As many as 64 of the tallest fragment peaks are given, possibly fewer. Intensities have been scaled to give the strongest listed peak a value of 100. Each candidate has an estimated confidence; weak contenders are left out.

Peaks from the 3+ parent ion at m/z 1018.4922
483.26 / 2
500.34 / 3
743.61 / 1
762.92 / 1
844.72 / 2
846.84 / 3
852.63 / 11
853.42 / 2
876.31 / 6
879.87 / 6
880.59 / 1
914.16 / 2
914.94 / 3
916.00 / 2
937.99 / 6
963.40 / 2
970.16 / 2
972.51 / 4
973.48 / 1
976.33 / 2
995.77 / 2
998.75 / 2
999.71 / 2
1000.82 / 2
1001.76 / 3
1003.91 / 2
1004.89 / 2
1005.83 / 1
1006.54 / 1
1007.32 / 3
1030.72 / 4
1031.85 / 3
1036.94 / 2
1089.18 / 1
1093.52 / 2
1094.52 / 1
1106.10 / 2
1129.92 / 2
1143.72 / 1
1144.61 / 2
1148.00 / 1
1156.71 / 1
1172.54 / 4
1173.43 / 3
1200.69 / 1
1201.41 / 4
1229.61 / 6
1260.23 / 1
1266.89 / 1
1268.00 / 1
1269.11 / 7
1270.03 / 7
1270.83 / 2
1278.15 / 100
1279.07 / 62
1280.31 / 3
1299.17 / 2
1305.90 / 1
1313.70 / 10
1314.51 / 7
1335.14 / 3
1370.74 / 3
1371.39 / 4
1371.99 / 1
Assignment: AGDANAPGGGTIENAPHGTVHVWTGSAAAPNR
Assignment confidence: possible
Also possible: AGDANAPGGGTLENAPHGTVHVWTGSAAAPNR (possible)
Measured neutral mass: 3052.455 Da
Annotation for the first candidate: b6-NH3 (483.26) | b6 (500.34) | y18^2 (914.94)

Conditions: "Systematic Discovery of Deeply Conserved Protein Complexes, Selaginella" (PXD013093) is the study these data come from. Taxon: Selaginella moellendorffii. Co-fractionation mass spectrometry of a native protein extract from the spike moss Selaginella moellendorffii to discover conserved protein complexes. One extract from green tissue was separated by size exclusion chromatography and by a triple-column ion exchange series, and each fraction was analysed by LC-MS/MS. Conditions of this sample: run type: fraction series; material: green tissue; extract: native protein extract, size exclusion chromatography; fraction: SEC fraction 26. Cleavage enzyme: trypsin. The peptides were measured on Orbitrap Fusion Lumos. Fragments were measured at unit resolution, so match them within 0.5 m/z.